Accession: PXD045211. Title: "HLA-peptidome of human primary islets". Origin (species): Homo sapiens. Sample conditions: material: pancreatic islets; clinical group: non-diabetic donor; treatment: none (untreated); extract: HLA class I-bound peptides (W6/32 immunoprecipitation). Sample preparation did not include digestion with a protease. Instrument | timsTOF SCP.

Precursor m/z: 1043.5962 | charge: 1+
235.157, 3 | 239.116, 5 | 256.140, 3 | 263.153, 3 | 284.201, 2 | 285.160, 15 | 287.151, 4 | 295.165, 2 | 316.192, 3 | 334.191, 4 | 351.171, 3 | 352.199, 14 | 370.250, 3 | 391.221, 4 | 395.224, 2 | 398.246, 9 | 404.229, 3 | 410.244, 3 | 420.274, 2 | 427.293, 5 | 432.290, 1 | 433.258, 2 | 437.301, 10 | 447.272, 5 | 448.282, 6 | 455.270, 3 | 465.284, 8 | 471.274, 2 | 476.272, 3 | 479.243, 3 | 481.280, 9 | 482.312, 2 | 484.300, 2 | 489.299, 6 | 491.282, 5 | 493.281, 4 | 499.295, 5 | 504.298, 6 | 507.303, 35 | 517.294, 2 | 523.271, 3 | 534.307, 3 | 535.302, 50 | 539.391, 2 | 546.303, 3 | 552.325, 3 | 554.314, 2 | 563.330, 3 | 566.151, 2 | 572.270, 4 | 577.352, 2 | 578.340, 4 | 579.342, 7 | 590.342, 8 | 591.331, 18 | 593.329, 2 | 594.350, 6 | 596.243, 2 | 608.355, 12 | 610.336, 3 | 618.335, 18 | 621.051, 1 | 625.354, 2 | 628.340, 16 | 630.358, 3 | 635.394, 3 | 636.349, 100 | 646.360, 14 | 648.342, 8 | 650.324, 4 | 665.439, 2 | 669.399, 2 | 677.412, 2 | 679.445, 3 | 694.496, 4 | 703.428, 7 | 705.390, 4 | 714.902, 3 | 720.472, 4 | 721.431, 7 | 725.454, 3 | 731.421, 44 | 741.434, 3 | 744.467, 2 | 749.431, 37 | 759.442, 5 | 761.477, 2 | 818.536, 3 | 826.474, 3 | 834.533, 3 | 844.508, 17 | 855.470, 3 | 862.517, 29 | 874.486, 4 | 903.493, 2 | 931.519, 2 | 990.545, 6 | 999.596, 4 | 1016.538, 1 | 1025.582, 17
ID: GLNLHTLLY - almost certain
Mods: none
Elemental formula: C49H78N12O13
Calculated mass: 1042.5811 Da
Error: +7.5 ppm
Bonds covered: 6 of 8
From protein: Basement membrane-specific heparan sulfate proteoglycan core protein (HSPG2, P98160)
Observed mass: 1042.589 Da
Order not fixed by the main ion series: G1-N3
Matched peaks: 636.35 -> b6 | 535.30 -> b5 | 731.42 -> b7-18 | 749.43 -> b7 | 507.30 -> a5 | 862.52 -> b8 | 618.34 -> b6-18 | 1025.58 -> precursor-18 | 844.51 -> b8-18 | 628.34 -> y5-18 | 285.16 -> b3 | 352.20 -> internal-LHT | 646.36 -> y5 | 608.36 -> a6 | 398.25 -> b4 | 465.28 -> internal-LHTL | 721.43 -> a7 | 759.44 -> y6 | 491.28 -> y4-18 | 239.12 -> internal-HT | 334.19 -> internal-LHT-18 | 855.47 -> y7-18 | 834.53 -> a8 | 370.25 -> a4 | 741.43 -> y6-18 | 517.29 -> b5-18 | 295.17 -> y2